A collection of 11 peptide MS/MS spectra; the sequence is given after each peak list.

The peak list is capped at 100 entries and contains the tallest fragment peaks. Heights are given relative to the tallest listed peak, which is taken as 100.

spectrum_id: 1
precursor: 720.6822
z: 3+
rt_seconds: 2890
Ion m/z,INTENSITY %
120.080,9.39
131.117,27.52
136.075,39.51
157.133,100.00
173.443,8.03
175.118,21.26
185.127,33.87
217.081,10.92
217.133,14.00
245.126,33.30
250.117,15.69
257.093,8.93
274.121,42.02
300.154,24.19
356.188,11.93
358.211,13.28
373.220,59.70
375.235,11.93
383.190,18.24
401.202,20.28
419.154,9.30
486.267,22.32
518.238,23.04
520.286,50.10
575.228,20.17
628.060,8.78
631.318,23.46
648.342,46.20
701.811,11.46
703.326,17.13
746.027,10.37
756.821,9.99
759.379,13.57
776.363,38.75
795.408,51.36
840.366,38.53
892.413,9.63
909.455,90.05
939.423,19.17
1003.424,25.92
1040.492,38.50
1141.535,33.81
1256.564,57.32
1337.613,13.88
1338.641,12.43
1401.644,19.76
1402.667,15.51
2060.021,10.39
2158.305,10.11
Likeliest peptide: IC[Carbamidomethyl]PFIQPSTLYGM[Oxidation]M[Oxidation]SQVR (90%)
Mods: carbamidomethylation on C2, oxidation on M13 and oxidation on M14
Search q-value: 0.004
Fragment assignments:
ion	m/z
b2	274.121
imm. Y	136.075
y7-CH4SO	776.363
y7	840.366
y8	1003.424
b5	631.318
b4	518.238
internal-PFIQ	486.267
y1	175.118
y12	1401.644
y8-CH4SO	939.423
b6	759.379
internal-PFI	358.211
imm. F	120.080

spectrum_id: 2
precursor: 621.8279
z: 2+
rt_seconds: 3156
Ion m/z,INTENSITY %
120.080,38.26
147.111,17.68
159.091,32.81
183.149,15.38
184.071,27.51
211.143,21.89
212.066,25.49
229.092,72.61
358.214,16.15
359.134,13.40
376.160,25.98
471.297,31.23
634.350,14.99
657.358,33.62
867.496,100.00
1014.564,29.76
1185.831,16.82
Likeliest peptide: NNFPIFLYSK (90%)
Mods: none
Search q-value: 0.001
Fragment assignments:
ion	m/z
y7	867.496
b2	229.092
imm. F	120.080
y5	657.358
internal-PIFL	471.297
y8	1014.564
b3	376.160
b2-NH3	212.066
internal-PI	211.143
y1	147.111
internal-FPI	358.214
internal-PI-CO	183.149
b3-NH3	359.134

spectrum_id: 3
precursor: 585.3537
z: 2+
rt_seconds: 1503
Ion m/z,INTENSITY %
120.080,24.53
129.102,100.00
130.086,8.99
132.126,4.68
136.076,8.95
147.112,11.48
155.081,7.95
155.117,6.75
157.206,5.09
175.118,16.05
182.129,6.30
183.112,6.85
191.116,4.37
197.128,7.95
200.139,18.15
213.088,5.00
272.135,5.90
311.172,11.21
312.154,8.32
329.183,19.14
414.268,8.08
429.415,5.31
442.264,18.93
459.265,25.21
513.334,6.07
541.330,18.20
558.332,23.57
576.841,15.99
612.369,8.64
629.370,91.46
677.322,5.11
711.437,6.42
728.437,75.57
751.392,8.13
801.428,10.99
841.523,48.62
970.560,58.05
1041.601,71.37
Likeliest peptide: KAELVAVAVNR (99%)
Mods: none
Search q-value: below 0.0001
Fragment assignments:
ion	m/z
y6	629.370
y7	728.437
y10	1041.601
y9	970.560
y8	841.523
y4	459.265
y5	558.332
b3	329.183
b4	442.264
b5	541.330
b2	200.139
y1	175.118
precursor-NH3²⁺	576.841
b3-H2O	311.172
b6	612.369
b3-NH3	312.154
a4	414.268
b2-NH3	183.112
b7	711.437
b2-H2O	182.129
a5	513.334
y2-NH3	272.135

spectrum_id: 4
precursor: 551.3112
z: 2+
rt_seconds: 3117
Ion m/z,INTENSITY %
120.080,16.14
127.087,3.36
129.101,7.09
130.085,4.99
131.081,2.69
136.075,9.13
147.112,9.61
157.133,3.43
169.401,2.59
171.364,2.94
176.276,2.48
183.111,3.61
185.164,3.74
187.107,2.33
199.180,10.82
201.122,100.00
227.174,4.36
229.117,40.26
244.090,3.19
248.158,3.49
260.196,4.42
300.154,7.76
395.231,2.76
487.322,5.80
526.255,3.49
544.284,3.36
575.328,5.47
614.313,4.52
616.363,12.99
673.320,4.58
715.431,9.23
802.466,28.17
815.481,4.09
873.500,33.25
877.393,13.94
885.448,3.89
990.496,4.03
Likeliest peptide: DLASVENLLK (99%)
Mods: none
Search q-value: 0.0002
Fragment assignments:
ion	m/z
a2	201.122
b2	229.117
y8	873.500
y7	802.466
y5	616.363
internal-LL-CO	199.180
y1	147.112
y6	715.431
b3	300.154
y1-H2O	129.101
y4	487.322
y1-NH3	130.085
y2	260.196
internal-LL	227.174
internal-EN	244.090
internal-SV	187.107

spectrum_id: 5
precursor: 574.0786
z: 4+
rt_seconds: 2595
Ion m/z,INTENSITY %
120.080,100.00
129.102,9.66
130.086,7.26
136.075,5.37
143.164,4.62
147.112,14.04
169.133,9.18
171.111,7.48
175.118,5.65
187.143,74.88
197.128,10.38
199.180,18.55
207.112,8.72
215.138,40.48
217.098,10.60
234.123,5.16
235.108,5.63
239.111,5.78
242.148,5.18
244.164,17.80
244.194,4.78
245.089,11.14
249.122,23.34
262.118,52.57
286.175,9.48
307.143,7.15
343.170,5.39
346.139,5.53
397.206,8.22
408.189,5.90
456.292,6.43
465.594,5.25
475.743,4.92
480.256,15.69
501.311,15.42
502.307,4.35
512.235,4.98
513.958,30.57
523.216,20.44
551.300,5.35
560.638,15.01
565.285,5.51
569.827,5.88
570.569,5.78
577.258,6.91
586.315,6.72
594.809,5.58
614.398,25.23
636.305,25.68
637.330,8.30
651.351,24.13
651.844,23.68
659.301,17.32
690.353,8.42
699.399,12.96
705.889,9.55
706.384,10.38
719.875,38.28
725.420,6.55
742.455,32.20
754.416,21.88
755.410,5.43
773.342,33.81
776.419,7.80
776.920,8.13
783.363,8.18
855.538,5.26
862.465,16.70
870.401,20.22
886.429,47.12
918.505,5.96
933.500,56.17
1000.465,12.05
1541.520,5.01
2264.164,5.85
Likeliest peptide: ARIQAVDDRYIHLQLVNIR (90%)
Mods: none
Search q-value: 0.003
Fragment assignments:
ion	m/z
b12²⁺	719.875
y6	742.455
y12³⁺	513.958
y5	614.398
b11²⁺	651.351
b7	754.416
b12³⁺	480.256
y4	501.311
b14³⁺	560.638
b13²⁺ iso1	776.920
b13²⁺	776.419
y6-NH3	725.420
precursor-NH3⁴⁺	569.827
y1	175.118
b10²⁺	594.809
imm. Y	136.075
y7	855.538

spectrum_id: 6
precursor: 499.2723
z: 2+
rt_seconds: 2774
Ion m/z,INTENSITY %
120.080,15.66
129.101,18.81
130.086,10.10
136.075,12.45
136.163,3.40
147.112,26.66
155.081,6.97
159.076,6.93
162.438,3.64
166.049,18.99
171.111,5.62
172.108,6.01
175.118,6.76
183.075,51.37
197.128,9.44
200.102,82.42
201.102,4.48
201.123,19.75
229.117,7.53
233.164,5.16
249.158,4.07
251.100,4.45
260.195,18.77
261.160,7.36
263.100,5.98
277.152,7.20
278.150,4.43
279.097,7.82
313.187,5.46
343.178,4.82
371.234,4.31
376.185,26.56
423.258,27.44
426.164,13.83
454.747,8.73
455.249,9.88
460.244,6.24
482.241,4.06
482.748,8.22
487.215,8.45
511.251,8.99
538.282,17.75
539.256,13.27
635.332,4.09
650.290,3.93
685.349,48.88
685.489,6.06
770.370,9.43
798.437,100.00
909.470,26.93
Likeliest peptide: AQLFDYLK (99%)
Mods: none
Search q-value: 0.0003
Fragment assignments:
ion	m/z
y6	798.437
b2	200.102
b2-NH3	183.075
y5	685.349
y3	423.258
y7-NH3	909.470
y1	147.112
internal-LFD	376.185
y1-H2O	129.101
y2	260.195
y4	538.282
imm. F	120.080
internal-FDY	426.164
imm. Y	136.075
y1-NH3	130.086
y7-H2O²⁺ iso1	455.249
y7-H2O²⁺	454.747
internal-DY	279.097
internal-LF	261.160
internal-YL	277.152
b4	460.244
a2	172.108
internal-FD	263.100
b3	313.187
internal-LF-CO	233.164
y5²⁺	343.178
internal-DY-CO	251.100
internal-YL-CO	249.158

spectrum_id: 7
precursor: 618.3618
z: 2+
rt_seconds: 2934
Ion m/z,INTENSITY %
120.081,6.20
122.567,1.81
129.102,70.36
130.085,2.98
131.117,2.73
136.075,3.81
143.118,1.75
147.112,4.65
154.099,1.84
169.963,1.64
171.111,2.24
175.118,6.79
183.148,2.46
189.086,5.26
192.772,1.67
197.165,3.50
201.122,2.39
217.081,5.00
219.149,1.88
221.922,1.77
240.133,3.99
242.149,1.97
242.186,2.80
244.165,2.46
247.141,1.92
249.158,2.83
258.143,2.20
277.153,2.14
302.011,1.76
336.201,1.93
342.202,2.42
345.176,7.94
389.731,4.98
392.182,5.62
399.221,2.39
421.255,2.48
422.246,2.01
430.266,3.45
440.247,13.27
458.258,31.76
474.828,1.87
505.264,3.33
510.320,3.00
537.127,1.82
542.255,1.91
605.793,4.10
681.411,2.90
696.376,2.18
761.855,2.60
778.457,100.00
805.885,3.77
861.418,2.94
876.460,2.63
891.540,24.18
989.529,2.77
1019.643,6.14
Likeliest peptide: SEKLPFIVFR (99%)
Mods: none
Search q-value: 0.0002
Fragment assignments:
ion	m/z
y6	778.457
b4	458.258
y7	891.540
b4-H2O	440.247
b3	345.176
y1	175.118
imm. F	120.081
y8	1019.643
a2	189.086
b2	217.081
y6²⁺	389.731
internal-EK-H2O	240.133
a4	430.266
y8²⁺	510.320
y5	681.411
internal-KL	242.186
y3	421.255
internal-EK	258.143
internal-VF	247.141
internal-VF-CO	219.149

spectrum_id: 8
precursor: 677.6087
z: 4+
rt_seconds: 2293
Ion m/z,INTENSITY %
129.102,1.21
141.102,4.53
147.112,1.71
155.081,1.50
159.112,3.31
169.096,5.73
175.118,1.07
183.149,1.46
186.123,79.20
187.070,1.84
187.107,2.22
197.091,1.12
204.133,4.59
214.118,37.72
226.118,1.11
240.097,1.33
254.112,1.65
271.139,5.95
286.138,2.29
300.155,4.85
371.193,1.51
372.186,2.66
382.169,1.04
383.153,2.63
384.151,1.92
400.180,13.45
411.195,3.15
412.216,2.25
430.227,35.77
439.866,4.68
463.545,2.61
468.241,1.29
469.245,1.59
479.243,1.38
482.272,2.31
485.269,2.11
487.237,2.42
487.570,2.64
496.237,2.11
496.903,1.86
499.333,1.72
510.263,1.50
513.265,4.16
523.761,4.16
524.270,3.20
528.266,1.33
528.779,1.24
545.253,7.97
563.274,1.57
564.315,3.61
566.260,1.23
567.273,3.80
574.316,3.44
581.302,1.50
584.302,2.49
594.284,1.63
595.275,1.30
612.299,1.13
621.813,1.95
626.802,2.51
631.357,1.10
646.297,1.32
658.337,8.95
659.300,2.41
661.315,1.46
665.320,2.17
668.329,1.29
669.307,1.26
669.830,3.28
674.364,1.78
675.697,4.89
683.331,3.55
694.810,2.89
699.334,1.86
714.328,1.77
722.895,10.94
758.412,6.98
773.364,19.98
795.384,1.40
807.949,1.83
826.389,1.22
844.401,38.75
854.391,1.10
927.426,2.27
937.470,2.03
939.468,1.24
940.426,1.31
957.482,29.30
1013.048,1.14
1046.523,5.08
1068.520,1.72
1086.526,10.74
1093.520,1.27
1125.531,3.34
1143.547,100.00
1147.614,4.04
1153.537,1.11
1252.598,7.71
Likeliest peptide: EQSGPIAPGAGQVAPSLPIHEGDVKPR (90%)
Mods: none
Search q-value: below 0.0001
Fragment assignments:
ion	m/z
y13²⁺	722.895
y14²⁺	758.412
y20³⁺	675.697
y10	1147.614
b7	683.331
y10²⁺	574.316
a6	584.302
y13³⁺	482.272
b7-H2O	665.320
y8	937.470
b4-H2O	384.151
y15²⁺	807.949
y12²⁺	674.364
y4	499.333
b6-H2O	594.284
y8²⁺	469.245
b2-H2O	240.097
b6-NH3	595.275
b12	1093.520
y20²⁺	1013.048
b6	612.299
y1	175.118

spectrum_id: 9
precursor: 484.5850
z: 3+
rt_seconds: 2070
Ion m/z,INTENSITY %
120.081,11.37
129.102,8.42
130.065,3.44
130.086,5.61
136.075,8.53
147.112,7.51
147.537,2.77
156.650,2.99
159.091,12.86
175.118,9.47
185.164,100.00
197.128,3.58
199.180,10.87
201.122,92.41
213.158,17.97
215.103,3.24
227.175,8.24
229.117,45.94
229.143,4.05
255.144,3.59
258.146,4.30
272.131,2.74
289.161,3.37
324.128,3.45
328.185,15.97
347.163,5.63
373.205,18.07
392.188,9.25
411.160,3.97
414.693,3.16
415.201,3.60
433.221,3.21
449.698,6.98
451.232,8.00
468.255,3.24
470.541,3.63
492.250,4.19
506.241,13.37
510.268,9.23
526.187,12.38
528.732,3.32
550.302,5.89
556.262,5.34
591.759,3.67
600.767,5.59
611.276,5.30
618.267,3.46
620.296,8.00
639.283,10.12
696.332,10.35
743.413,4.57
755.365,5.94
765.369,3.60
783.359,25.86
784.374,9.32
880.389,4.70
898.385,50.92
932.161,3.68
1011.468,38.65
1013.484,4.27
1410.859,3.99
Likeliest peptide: LVDILDSGEHPEK (99%)
Mods: none
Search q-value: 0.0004
Fragment assignments:
ion	m/z
a2	185.164
internal-DI-CO	201.122
y8	898.385
internal-DI	229.117
y9	1011.468
y7	783.359
y3	373.205
b2	213.158
b3	328.185
y9²⁺	506.241
internal-IL-CO	199.180
y6	696.332
y7²⁺	392.188
y4	510.268
y1-H2O	129.102
internal-IL	227.175
y11²⁺	620.296
y1	147.112
y8²⁺	449.698
y1-NH3	130.086
y8-H2O	880.389
y2-H2O	258.146
y4-H2O	492.250
internal-SGEH	411.160
internal-GEH	324.128
internal-VD	215.103

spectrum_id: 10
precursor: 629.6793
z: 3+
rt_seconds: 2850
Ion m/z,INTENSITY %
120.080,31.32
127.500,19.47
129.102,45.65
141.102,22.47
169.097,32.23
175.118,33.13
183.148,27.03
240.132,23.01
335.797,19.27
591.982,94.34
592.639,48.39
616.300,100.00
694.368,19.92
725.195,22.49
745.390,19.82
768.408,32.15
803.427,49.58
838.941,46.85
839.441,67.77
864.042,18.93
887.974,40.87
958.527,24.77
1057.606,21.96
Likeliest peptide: IPAAFC[Carbamidomethyl]GLVTLKPTQDR (90%)
Mods: carbamidomethylation on C6
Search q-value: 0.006
Fragment assignments:
ion	m/z
y5	616.300
y16³⁺	591.982
y15²⁺ iso1	839.441
y14²⁺	803.427
y15²⁺	838.941
y1	175.118
internal-PA	169.097
imm. F	120.080
a2	183.148
y8	958.527
internal-PAA	240.132
internal-PA-CO	141.102
y9	1057.606
y12²⁺	694.368

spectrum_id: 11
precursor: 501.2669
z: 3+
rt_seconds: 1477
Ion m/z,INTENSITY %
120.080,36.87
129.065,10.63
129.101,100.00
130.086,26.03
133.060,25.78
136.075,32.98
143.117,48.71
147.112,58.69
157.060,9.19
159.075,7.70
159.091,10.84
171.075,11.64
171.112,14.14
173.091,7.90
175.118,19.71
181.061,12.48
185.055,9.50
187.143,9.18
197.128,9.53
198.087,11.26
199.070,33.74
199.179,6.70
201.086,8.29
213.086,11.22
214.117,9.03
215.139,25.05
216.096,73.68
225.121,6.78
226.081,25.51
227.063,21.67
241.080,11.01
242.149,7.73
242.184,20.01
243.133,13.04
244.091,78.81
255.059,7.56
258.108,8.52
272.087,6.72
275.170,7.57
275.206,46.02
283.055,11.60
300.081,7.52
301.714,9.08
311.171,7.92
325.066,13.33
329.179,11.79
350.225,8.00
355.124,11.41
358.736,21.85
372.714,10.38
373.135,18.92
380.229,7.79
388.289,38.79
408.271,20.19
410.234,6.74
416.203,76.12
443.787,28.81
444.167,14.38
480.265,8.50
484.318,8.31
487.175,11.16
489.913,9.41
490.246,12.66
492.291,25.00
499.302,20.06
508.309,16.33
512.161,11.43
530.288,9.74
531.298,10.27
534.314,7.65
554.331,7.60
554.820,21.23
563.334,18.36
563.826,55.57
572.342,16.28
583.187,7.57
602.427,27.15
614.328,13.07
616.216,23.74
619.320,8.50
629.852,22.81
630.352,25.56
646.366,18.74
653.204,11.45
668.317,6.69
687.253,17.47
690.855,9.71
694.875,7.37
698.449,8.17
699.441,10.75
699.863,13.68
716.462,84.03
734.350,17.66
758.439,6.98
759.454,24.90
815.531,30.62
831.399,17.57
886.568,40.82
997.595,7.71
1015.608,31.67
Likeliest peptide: NEDQEAVNTIIKK (99%)
Mods: none
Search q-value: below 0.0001
Fragment assignments:
ion	m/z
y1-H2O	129.101
y6	716.462
b2	244.091
a2	216.096
y1	147.112
y10-NH3²⁺	563.826
internal-AV-CO	143.117
y2	275.206
y8	886.568
y3	388.289
y9	1015.608
y7	815.531
y8²⁺	443.787
y1-NH3	130.086
y11²⁺ iso1	630.352
b2-H2O	226.081
internal-TI	215.139
b5	616.216
y11²⁺	629.852
y6²⁺	358.736
b2-NH3	227.063
y7²⁺	408.271
y9-H2O²⁺	499.302
internal-IK	242.184
internal-EDQ	373.135
y10-H2O²⁺	563.334
b6	687.253
y9²⁺	508.309
y10²⁺	572.342
internal-DQEA	444.167
internal-AV	171.112
internal-NTI	329.179
internal-EDQ-H2O	355.124
b4	487.175
y6-NH3	699.441
internal-TI-H2O	197.128
internal-TI-CO	187.143
y5²⁺	301.714
internal-VN	214.117
internal-QE	258.108
internal-EA	201.086
y6-H2O	698.449
y6-NH3²⁺	350.225
internal-NTI-H2O	311.171
internal-EA-CO	173.091
y9-H2O	997.595

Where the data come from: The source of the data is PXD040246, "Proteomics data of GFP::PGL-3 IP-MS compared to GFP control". Origin (species): Caenorhabditis elegans. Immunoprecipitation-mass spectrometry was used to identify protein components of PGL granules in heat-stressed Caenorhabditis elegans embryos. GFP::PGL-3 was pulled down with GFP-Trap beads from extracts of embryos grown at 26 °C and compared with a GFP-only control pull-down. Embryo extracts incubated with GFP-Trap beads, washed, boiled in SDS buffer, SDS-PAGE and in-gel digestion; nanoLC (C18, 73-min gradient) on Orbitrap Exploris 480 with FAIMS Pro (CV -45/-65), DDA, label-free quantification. The protease used was trypsin. Spectra were recorded on Orbitrap Exploris 480 using HCD fragmentation.